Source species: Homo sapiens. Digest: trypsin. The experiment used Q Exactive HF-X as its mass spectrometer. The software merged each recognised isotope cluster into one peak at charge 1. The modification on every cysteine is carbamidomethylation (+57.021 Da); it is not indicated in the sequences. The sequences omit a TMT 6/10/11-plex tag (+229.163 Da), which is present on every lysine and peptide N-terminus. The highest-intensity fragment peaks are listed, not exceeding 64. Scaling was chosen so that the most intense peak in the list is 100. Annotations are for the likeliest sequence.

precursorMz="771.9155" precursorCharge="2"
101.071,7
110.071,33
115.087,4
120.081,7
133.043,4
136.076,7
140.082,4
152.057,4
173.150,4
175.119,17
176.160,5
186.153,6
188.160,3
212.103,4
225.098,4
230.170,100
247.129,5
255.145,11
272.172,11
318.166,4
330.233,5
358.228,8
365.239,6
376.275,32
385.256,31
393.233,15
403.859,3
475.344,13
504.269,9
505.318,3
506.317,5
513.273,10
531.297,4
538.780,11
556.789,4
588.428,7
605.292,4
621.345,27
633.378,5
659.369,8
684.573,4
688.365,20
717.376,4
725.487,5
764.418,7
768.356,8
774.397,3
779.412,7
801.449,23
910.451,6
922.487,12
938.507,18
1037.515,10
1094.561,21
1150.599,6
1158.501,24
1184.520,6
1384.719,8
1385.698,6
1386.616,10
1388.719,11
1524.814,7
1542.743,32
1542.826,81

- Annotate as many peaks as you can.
  y1 = 376.275, y2 = 505.318, y3 = 633.378, y4 = 764.418, y6 = 922.487, y7 = 1037.515, y8 = 1150.599, b1 = 393.233, b2 = 506.317, b3 = 621.345, b5 = 779.412, b6 = 910.451, a1 = 365.239, precursor = 1542.826, immonium Q = 101.071, immonium Y = 136.076, whole tag = 230.170

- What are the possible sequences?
  YLDSAMQEK (prob. 99%)

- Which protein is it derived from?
  Chloride intracellular channel protein 3 (CLIC3, O95833), residues 205 to 213.